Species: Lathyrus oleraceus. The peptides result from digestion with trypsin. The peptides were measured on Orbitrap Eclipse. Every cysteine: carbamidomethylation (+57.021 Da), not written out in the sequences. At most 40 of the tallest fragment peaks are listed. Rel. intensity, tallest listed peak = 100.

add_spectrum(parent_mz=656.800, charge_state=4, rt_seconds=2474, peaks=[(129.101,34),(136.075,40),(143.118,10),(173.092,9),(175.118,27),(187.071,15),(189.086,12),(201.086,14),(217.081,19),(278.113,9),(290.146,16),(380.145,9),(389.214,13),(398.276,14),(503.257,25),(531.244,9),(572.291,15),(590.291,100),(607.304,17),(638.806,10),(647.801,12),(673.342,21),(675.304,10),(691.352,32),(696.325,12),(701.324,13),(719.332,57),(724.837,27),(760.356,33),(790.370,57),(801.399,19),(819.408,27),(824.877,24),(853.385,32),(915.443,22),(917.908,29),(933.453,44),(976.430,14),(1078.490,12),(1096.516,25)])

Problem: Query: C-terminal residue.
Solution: Arginine, symbol R.

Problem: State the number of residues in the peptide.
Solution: 24 amino acid residues.

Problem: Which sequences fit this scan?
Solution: AVKVEDDTRFDN(+0.98)GAEGEAESNVDR 95%

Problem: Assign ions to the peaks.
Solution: 143.118 = a2 | 173.092 = AE-CO internal | 175.118 = y1 | 187.071 = EG internal | 189.086 = DT-CO internal | 201.086 = AE internal | 217.081 = DT internal | 290.146 = y2 | 389.214 = y3 | 398.276 = b4 | 503.257 = y4 | 572.291 = b10-H2O++ | 590.291 = y5 | 638.806 = b11++ | 696.325 = b12++ | 701.324 = y6-H2O | 719.332 = y6 | 724.837 = b13++ | 760.356 = b14++ | 790.370 = y7 | 824.877 = b15++ | 853.385 = b16++ | 917.908 = b17++ | 976.430 = y9

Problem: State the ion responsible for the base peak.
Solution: The peak at m/z 590.291 is the ion y5, which here means the last 5 residues (SNVDR), charge 1+.

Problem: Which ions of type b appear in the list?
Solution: b4, b11, b12, b13, b14, b15, b16 and b17.